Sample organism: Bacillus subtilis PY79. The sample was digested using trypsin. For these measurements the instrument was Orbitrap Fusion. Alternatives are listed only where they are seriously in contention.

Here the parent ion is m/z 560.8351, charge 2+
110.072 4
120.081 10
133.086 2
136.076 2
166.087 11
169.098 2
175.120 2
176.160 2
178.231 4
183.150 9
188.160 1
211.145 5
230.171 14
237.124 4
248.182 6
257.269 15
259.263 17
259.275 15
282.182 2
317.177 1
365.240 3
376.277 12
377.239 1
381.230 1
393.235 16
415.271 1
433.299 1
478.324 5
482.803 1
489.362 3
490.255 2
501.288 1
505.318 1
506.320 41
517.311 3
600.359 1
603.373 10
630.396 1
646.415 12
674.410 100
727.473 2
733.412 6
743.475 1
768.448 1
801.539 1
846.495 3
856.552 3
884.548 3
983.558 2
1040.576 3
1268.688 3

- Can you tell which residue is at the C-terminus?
  Phenylalanine, symbol F.

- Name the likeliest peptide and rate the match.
  [TMT6plex]-YIPAPIAF
Conf.: secure
Also possible: nothing close

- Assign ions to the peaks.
  120.081 is immonium F | 136.076 is immonium Y | 166.087 is y1 | 169.098 is internal-PA | 183.150 is internal-IP-28 | 211.145 is internal-IP | 230.171 is cleaved tag | 237.124 is y2 | 282.182 is internal-IPA | 365.240 is a1 | 393.235 is b1 | 478.324 is a2 | 506.320 is b2 | 603.373 is b3 | 646.415 is a4 | 674.410 is b4 | 856.552 is a6 | 884.548 is b6

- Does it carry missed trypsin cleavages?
  It has none.

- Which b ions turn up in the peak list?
  b1, b2, b3, b4 and b6.